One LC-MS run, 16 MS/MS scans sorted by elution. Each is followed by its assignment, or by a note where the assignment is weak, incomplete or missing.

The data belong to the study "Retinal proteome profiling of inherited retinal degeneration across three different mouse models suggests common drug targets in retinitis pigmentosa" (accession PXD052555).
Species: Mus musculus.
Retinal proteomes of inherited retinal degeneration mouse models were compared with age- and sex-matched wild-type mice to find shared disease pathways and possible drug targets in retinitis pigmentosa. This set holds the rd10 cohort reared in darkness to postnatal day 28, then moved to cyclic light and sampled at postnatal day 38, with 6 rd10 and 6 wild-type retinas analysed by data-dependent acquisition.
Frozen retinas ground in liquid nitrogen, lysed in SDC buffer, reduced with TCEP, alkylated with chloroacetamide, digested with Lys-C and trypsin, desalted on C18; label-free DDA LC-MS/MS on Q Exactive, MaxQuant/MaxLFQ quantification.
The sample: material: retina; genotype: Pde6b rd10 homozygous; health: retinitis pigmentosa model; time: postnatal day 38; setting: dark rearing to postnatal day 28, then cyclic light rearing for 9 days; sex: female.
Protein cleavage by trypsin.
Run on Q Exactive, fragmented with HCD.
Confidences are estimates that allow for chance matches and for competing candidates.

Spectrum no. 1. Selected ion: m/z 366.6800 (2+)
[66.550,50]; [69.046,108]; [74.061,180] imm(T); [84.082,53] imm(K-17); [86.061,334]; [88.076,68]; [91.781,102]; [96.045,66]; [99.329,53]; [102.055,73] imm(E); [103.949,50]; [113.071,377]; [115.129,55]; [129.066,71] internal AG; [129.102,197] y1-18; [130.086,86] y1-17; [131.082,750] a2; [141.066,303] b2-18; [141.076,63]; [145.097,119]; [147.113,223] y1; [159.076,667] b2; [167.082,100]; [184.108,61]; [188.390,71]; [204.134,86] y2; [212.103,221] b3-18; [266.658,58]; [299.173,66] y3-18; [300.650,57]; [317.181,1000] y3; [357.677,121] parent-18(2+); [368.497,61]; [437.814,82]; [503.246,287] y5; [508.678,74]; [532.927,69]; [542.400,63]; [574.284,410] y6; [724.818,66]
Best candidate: GTAGEP[Oxidation]GK
Posterior probability: 90%
Molecular formula: C29H49N9O13; Error: +0.6 ppm; Bond coverage: 5 of 7; Protein: Collagen alpha-1(I) chain (Col1a1, P11087); Organism: Mus musculus

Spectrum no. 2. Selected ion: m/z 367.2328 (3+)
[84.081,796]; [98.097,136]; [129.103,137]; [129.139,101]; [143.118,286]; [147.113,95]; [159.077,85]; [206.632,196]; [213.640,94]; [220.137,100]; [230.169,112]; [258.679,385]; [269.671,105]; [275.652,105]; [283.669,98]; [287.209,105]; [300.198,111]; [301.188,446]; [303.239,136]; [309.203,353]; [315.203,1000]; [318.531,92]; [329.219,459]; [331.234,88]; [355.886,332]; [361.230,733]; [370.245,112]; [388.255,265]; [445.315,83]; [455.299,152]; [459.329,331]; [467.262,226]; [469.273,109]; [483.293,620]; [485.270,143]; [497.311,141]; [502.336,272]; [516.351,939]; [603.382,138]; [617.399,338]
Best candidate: not identified

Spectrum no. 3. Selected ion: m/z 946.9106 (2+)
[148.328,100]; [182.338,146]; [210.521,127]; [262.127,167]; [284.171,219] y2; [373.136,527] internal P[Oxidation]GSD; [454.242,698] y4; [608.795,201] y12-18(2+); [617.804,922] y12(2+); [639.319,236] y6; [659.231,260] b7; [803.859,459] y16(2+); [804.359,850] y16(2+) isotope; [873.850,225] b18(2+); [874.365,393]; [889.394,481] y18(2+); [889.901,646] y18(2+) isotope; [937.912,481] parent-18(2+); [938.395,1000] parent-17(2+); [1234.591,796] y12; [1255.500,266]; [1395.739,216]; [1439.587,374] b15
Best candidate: DGNP[Oxidation]GSDGPP[Oxidation]GRDGQP[Oxidation]GHK
Posterior probability: 35%

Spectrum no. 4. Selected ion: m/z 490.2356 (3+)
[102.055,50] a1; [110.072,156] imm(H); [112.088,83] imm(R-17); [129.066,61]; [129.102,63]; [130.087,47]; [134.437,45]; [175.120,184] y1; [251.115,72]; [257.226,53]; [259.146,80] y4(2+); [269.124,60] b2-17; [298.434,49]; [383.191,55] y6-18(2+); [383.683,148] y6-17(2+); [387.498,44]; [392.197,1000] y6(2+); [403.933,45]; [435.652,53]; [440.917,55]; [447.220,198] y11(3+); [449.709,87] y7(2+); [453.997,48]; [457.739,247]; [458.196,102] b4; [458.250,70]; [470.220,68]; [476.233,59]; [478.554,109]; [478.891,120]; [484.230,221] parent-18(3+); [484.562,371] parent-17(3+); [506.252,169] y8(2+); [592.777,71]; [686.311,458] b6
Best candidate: ERGDIN[Deamidated]HERGER
Posterior probability: 75%

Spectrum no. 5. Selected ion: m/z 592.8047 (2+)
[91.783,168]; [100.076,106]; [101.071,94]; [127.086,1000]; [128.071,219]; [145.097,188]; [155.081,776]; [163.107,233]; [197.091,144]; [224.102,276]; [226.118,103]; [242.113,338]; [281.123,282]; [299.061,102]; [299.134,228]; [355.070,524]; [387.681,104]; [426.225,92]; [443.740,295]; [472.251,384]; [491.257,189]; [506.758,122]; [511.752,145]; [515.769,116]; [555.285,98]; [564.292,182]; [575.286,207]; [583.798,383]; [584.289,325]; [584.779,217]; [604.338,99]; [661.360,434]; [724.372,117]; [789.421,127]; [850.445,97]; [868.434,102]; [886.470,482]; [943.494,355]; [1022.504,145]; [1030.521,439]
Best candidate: no reliable match

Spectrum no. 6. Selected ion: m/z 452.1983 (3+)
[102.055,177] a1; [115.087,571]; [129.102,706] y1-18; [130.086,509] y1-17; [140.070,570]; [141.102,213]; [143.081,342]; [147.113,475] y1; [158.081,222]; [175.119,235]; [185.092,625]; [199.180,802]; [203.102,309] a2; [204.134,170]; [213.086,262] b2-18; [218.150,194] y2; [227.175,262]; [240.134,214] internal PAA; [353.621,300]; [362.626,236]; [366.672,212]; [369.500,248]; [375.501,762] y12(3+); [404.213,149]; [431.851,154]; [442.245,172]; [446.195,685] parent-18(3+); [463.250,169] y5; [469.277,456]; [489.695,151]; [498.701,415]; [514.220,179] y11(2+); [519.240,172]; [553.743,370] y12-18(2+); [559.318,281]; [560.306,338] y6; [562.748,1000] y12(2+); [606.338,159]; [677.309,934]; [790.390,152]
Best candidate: ETPAASEAPSSAAK + a calcium ion in place of two protons (+37.947 Da) (site open)
Posterior probability: 40%

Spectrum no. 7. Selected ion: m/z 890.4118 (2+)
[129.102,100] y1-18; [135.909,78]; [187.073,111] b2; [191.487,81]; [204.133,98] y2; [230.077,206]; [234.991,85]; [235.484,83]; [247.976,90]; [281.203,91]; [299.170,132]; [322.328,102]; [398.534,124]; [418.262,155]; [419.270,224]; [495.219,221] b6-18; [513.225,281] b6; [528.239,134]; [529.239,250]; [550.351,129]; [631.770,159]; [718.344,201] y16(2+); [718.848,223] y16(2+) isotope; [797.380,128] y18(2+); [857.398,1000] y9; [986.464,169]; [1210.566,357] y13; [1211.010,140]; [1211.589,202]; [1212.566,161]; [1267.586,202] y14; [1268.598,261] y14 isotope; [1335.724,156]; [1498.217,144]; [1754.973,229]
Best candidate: GETGPAGPQGAP[Oxidation]GPAGEEGK
Posterior probability: 35%

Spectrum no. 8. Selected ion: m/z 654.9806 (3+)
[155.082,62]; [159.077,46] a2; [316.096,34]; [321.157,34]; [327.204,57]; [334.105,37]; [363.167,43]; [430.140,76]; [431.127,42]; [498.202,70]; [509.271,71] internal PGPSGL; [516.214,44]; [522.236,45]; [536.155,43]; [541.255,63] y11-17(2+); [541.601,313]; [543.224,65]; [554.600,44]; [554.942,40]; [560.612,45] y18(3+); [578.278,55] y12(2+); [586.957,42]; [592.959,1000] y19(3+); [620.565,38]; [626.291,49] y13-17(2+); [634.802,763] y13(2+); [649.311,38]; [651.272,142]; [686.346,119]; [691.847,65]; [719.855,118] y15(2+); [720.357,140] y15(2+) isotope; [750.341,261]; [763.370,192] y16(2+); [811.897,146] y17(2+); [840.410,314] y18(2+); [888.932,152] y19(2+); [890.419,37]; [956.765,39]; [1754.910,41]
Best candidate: GEPGPSGLP[Oxidation]GPP[Oxidation]GERGGP[Oxidation]GSR
Posterior probability: 35%

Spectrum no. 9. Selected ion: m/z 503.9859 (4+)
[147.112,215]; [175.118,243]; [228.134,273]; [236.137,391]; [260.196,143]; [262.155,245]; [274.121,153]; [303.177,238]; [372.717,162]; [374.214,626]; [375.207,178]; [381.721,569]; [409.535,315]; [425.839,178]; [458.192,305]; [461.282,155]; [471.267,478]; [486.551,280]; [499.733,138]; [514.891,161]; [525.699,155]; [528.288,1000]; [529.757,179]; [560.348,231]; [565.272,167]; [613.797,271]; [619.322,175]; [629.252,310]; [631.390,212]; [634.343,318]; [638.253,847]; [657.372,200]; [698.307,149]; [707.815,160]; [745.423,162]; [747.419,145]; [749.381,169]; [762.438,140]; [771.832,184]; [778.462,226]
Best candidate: unidentified

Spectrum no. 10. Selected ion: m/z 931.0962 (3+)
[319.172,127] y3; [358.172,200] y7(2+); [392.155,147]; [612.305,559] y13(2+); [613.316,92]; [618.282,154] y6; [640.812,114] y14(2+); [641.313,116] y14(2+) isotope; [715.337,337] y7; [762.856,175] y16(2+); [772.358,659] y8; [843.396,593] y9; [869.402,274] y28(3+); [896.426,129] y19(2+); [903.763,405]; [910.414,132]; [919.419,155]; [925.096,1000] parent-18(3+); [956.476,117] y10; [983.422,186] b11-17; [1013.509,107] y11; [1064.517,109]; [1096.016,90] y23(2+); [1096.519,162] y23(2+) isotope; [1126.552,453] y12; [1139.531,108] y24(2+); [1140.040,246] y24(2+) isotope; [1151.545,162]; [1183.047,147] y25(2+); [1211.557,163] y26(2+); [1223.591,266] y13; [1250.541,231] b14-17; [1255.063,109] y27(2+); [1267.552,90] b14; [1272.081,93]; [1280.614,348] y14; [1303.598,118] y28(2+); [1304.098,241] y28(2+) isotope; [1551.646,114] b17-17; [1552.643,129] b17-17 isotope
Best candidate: QGPSGSSGERGPP[Oxidation]GP[Oxidation]MGPP[Oxidation]GLAGPP[Oxidation]GESGR
Posterior probability: 40%
Alternatives: QGPSGSSGERGPP[Oxidation]GPM[Oxidation]GPP[Oxidation]GLAGPP[Oxidation]GESGR (confidence 25%)
The peaks do not settle the modification site.

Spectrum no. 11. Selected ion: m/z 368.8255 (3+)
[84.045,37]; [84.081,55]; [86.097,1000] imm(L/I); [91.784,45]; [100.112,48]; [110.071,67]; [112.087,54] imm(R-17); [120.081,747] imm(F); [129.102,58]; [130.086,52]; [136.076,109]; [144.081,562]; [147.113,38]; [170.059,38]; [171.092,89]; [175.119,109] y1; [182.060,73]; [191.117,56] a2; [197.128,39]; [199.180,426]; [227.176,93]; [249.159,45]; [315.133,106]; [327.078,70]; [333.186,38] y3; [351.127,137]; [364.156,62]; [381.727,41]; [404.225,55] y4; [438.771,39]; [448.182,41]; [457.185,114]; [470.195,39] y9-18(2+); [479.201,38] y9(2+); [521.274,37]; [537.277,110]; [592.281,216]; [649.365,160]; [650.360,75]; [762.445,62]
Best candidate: FADLTDAASR + a calcium ion in place of two protons (+37.947 Da) (site open)
Posterior probability: 25%

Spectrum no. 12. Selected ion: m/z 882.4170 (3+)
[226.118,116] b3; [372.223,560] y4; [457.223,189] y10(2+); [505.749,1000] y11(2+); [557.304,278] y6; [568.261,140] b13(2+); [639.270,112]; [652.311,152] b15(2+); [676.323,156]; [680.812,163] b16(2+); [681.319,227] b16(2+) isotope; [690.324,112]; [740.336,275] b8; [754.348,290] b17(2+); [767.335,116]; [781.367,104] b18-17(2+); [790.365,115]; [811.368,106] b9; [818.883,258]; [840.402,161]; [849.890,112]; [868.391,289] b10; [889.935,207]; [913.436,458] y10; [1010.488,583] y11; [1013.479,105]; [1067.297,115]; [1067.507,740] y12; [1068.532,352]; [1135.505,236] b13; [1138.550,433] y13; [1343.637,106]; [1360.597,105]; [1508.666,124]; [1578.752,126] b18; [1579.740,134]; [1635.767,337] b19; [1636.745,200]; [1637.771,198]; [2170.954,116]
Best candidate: GAPGDRGEAGPP[Oxidation]GPAGFAGPP[Oxidation]GADGQPGAK
Posterior probability: 35%

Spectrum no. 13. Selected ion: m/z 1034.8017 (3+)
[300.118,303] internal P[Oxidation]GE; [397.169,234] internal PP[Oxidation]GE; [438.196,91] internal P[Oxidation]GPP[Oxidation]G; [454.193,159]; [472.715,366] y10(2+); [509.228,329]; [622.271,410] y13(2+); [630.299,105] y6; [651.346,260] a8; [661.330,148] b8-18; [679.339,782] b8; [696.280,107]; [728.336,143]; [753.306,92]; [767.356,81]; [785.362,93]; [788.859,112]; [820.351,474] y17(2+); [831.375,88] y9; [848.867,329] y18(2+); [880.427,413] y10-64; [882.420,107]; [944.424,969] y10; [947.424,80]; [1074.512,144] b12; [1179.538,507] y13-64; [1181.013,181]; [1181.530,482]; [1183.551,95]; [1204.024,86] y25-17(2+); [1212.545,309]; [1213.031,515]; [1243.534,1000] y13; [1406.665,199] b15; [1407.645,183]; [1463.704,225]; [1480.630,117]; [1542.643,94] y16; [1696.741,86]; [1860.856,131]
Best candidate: GLP[Oxidation]GPP[Oxidation]GAP[Oxidation]GPQGFQGPP[Oxidation]GEP[Oxidation]GEP[Oxidation]GGSGPM[Oxidation]GPR
Posterior probability: 30%

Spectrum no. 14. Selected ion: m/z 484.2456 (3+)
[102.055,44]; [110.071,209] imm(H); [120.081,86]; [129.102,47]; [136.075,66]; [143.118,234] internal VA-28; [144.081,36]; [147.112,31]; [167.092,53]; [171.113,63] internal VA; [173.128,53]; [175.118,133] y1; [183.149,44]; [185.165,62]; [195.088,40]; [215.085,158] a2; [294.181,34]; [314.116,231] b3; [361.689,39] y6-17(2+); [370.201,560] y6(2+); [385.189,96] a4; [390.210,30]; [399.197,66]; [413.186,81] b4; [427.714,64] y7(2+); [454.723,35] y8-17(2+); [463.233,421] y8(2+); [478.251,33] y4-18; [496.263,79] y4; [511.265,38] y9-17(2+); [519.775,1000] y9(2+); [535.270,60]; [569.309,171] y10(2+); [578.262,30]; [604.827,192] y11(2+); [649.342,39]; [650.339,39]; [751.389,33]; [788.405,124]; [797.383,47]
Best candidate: C[Pyro-carbamidomethyl]VAVIADSRPHSR
Posterior probability: 75%

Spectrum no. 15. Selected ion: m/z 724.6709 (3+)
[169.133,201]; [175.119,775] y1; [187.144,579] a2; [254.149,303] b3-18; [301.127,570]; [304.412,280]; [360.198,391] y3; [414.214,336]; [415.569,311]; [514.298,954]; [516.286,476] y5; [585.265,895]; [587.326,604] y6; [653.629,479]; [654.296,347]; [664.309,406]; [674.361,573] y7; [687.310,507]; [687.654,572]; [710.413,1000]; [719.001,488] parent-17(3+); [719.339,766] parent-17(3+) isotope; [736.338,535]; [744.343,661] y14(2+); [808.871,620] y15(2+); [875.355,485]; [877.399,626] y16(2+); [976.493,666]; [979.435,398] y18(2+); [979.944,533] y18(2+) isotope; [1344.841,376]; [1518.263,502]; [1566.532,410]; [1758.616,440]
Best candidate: LTGFHETSNINDFSAGVANR plus a sodium ion in place of a proton (+21.982 Da), site not determined
Posterior probability: 40%

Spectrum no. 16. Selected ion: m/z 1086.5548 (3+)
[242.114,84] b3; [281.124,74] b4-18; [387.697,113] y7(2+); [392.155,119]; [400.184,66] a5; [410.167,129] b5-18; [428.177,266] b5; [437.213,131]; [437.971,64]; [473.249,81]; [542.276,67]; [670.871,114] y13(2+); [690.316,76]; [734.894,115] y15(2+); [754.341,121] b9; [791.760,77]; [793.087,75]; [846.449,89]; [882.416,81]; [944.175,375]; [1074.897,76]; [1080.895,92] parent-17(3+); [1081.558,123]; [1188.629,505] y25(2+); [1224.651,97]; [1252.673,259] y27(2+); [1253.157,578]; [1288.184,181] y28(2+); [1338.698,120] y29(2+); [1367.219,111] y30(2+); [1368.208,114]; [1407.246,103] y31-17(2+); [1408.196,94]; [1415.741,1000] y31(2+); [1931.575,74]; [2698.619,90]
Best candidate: GPSGEPGTAGAP[Oxidation]GTAGPQGLLGAP[Oxidation]GILGLP[Oxidation]GSRGER
Posterior probability: 30%